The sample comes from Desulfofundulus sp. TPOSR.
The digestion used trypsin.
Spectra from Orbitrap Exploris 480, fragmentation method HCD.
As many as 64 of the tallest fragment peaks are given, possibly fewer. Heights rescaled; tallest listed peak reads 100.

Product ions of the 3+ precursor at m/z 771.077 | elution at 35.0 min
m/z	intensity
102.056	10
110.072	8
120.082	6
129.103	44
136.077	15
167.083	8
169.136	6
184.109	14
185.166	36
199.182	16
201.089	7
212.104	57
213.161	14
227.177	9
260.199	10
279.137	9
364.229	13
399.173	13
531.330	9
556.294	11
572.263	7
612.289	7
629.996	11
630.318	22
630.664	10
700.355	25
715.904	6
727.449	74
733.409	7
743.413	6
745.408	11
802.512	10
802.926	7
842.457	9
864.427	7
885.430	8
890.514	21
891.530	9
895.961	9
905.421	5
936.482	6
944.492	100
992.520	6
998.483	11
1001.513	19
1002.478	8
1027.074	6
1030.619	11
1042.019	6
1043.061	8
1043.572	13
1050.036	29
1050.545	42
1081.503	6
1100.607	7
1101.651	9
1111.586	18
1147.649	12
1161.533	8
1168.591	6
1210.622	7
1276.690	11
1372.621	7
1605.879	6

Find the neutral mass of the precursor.
Take the m/z, subtract 1.00728, multiply what remains by 3, and you get 2310.209 Da.

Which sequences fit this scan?
VLPNPWDNVEEKYPVGSIVR, probability 99%

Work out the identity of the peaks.
| m/z | ion |
|---|---|
| 102.056 | imm(E) |
| 136.077 | imm(Y) |
| 184.109 | int PN-CO |
| 185.166 | a(2) |
| 212.104 | int PN |
| 213.161 | b(2) |
| 364.229 | y(7)²⁺ |
| 531.330 | y(5) |
| 727.449 | y(7) |
| 745.408 | y(13)²⁺ |
| 802.926 | y(14)²⁺ |
| 890.514 | y(8) |
| 895.961 | y(15)²⁺ |
| 944.492 | y(16)²⁺ |
| 1001.513 | y(17)²⁺ |
| 1050.036 | y(18)²⁺ |
| 1050.545 | y(18)²⁺ isotope |
| 1147.649 | y(10) |
| 1276.690 | y(11) |

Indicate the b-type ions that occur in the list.
b2.